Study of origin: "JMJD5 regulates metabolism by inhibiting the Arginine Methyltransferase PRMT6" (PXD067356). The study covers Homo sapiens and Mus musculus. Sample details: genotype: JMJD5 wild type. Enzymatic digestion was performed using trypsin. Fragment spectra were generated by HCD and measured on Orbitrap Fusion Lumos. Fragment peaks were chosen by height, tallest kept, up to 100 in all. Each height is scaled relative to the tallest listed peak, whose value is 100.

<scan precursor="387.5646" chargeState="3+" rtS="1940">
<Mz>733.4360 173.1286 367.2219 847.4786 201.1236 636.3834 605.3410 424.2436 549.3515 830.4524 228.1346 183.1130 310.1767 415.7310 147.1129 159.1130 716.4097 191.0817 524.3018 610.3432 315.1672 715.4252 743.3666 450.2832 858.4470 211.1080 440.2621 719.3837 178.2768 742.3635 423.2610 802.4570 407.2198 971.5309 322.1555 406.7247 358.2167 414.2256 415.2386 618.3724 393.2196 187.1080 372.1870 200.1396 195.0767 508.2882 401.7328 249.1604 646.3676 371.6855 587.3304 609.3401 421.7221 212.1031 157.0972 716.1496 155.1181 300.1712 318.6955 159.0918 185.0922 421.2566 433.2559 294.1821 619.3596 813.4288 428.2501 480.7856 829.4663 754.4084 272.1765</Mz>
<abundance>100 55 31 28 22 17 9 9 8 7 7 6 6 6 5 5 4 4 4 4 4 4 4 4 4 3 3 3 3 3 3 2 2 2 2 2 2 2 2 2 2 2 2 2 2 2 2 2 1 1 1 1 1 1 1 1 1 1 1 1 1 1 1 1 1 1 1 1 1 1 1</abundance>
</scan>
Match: ISLNPSVRFK (near certain, 99%)
Calculated mass: 1159.6713 Da
Bonds covered: 9 of 9
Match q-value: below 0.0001
Protein match: Syntaxin-binding protein 4 (STXBP4, Q6ZWJ1)
Organism: Homo sapiens
Stretches of unproven order: none
Peaks accounted for: {"147.1129": "y1", "294.1821": "y2", "450.2832": "y3", "549.3515": "y4", "636.3834": "y5", "318.6955": "y5²⁺", "733.4360": "y6", "367.2219": "y6²⁺", "847.4786": "y7", "424.2436": "y7²⁺", "480.7856": "y8²⁺", "524.3018": "y9²⁺", "201.1236": "b2", "428.2501": "b4", "433.2559": "y3-NH3", "618.3724": "y5-H2O", "619.3596": "y5-NH3", "715.4252": "y6-H2O", "716.4097": "y6-NH3", "358.2167": "y6-H2O²⁺", "829.4663": "y7-H2O", "830.4524": "y7-NH3", "415.2386": "y7-H2O²⁺", "415.7310": "y7-NH3²⁺", "183.1130": "b2-H2O", "173.1286": "a2", "157.0972": "internal-PS-CO", "159.1130": "internal-SV-CO", "185.0922": "internal-PS", "187.1080": "internal-SV", "200.1396": "internal-LN-CO", "212.1031": "internal-NP", "228.1346": "internal-LN", "315.1672": "internal-SLN", "440.2621": "internal-PSVR", "587.3304": "internal-PSVRF"}